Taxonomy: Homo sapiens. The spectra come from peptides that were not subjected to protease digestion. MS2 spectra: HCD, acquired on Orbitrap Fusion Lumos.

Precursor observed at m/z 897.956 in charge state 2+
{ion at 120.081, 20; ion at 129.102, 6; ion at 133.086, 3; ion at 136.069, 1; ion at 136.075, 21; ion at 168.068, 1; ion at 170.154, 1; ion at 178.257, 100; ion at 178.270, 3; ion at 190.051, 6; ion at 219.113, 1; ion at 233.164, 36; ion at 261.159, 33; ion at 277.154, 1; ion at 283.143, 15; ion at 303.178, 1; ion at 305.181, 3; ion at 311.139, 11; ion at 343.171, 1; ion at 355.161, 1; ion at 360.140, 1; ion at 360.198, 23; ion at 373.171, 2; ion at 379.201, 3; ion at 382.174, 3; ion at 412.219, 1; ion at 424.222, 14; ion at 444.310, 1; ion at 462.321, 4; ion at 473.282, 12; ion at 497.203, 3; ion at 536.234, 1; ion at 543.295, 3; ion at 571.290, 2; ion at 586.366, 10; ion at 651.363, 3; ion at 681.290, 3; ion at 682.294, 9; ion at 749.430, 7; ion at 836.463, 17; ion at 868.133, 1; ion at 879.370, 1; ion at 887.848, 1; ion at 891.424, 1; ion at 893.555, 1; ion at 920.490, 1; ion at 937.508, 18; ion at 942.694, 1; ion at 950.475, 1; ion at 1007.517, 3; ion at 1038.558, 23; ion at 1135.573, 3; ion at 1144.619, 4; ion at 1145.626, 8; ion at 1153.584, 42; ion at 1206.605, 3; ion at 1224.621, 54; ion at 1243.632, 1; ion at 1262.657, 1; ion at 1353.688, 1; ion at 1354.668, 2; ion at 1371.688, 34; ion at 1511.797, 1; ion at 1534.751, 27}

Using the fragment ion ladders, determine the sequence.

The precursor, m/z 897.956 with charge state 2+, has neutral mass 1793.897 Da.

Stepping through the y ions from the C-terminus, beginning from water plus a proton (19.018):
y2 303.178: +284.160 = possibly Q + R (order not shown)
y3 360.198: +57.020 = G
y4 473.282: +113.084 = L/I
y5 586.366: +113.084 = L/I
y6 749.430: +163.064 = Y
y7 836.463: +87.033 = S
y8 937.508: +101.045 = T
y9 1038.558: +101.050 = T
y10 1153.584: +115.026 = D
y11 1224.621: +71.037 = A
y12 1371.688: +147.067 = F
y13 1534.751: +163.063 = Y
Spacing between the final y ion and MH+: 260.15 = possibly F + L/I (order not shown)

b-ion ladder, read starting at the N-terminus, from a single proton (1.007):
b2 261.159: +260.152 = possibly F + L/I (order not shown)
b3 424.222: +163.063 = Y
b4 571.290: +147.068 = F

What the steps support is [gap 260.152]YFADTTSYLLG[gap 284.160]; they leave the rest open. L = Leu or Ile.

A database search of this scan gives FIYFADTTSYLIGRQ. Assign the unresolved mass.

260.152: FI, 260.152 by calculation
284.160: RQ, 284.160 by calculation
Whole peptide: calculated 1793.899 Da, measured 1793.897.

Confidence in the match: high
Explained peaks: imm(F) 120.081 | imm(Y) 136.075 | int FA 219.113 | a2 233.164 | b2 261.159 | int IY 277.154 | int YF-CO 283.143 | y2 303.178 | int YF 311.139 | y3-NH3 343.171 | y3 360.198 | int YFA 382.174 | b3 424.222 | y4 473.282 | int YFAD 497.203 | a4 543.295 | b4 571.290 | y5 586.366 | y6 749.430 | y7 836.463 | y8-NH3 920.490 | y8 937.508 | y9 1038.558 | y10-H2O 1135.573 | y10 1153.584 | y11-H2O 1206.605 | y11 1224.621 | y12-H2O 1353.688 | y12-NH3 1354.668 | y12 1371.688 | y13 1534.751